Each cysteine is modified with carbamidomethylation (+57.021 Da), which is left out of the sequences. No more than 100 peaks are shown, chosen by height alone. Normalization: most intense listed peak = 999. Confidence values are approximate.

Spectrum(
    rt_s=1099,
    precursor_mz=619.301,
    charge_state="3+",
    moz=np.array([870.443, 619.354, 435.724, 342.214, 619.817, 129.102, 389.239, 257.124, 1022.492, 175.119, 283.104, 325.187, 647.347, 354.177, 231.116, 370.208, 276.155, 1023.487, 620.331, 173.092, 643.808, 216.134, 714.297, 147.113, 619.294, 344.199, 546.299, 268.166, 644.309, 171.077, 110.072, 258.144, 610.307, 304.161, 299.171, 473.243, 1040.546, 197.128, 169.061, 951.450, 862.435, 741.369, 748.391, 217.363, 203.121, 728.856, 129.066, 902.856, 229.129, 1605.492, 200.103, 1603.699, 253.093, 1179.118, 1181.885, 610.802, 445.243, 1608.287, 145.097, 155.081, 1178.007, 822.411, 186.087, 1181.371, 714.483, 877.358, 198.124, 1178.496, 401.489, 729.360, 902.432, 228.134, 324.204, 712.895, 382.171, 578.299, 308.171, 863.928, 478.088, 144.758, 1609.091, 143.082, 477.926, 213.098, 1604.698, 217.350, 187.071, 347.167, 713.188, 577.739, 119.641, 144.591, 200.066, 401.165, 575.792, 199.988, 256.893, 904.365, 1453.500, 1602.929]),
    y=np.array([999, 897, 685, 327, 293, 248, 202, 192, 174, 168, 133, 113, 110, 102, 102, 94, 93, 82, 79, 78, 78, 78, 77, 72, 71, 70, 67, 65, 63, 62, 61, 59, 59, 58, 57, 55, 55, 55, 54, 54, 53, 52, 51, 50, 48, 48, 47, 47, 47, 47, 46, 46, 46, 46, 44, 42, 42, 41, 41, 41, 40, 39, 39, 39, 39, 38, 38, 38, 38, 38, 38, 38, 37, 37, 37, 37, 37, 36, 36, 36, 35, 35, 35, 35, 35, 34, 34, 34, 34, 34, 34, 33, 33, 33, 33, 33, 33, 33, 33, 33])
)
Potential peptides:
1. EGNVGIHDATNTTK[+114.0429]ER (99%)
PTMs: a diglycine remnant of ubiquitin on K14 | Chemical formula: C74H122N26O30 | Calculated monoisotopic mass: 1854.8820 Da | Protein match: fructose-2,6-bisphosphate 2-phosphatase (A0A0F7SV45)
Labelled peaks: 175.119 y1 | 304.161 y2 | 546.299 y3 | 647.347 y4 | 748.391 y5 | 862.435 y6 | 643.808 y10^2 | 728.856 y12^2 | 863.928 y15^2 | 187.071 b2 | 354.177 b7^2 | 473.243 y7-18^2 | 169.061 b2-18 | 283.104 b3-18 | 382.171 b4-18 | 110.072 H immonium | 644.309 y10^2+i | 729.360 y12^2+i

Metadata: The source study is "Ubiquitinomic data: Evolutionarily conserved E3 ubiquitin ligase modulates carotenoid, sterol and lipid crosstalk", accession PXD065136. Species sampled: Phaffia rhodozyma. Proteolysis: trypsin. The mass spectrometer used was Q Exactive HF-X, with HCD as the fragmentation method.